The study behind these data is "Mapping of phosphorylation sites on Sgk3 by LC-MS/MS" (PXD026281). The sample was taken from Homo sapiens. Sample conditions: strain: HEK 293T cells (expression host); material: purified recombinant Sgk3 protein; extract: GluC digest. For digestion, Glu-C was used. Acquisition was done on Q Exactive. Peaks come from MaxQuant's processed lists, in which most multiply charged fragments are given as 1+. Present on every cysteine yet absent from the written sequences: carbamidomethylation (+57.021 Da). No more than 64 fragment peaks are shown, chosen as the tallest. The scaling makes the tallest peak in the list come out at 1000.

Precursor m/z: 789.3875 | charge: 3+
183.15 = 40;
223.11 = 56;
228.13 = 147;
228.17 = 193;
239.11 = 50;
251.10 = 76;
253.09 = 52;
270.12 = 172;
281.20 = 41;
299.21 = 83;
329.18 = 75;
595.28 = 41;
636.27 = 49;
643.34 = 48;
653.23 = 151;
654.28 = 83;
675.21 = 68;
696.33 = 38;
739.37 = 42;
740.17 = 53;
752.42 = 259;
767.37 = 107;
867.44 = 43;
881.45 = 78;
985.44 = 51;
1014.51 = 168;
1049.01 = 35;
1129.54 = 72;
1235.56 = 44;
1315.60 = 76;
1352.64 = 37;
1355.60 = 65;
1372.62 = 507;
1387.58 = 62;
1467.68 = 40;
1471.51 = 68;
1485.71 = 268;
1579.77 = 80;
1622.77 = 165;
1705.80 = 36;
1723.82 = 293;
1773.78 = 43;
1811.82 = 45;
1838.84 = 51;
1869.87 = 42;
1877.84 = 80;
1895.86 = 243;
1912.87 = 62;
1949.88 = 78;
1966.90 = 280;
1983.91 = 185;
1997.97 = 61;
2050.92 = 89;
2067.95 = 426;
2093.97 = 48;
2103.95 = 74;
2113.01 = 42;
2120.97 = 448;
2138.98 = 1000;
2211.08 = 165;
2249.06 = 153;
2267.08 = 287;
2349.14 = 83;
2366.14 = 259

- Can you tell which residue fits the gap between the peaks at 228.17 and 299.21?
  The gap is 71.04, which matches alanine (A), residue mass 71.04.

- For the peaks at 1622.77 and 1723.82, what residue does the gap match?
  The spacing comes out at 101.05. That corresponds to threonine (T), residue mass 101.05.

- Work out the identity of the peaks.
  270.12: y2
752.42: y6
867.44: y7
1014.51: y8
1129.54: y9
1315.60: y11
1372.62: y12
1485.71: y13
1622.77: y14
1723.82: y15
1838.84: y16
1895.86: y17
1966.90: y18
2067.95: y19
2138.98: y20
2267.08: y21
228.17: b2
299.21: b3
643.34: b7
881.45: b9
1352.64: b14
1997.97: b19
1049.01: b20++
2211.08: b21
253.09: y2-NH3
1355.60: y12-NH3
1705.80: y15-H2O
1877.84: y17-H2O
1949.88: y18-NH3
2050.92: y19-NH3
2120.97: y20-H2O
2249.06: y21-H2O
281.20: b3-H2O
2366.14: parent
228.13: int. LGG
239.11: int. TH

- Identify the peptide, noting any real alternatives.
  VKATAGDTHLGGEDFDNRLVNH (confidence 99%)

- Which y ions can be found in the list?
  y2, y6, y7, y8, y9, y11, y12, y13, y14, y15, y16, y17, y18, y19, y20 and y21.

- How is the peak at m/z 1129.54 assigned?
  What appears at m/z 1129.54 is y9, namely the last 9 residues (DFDNRLVNH), charge 1+.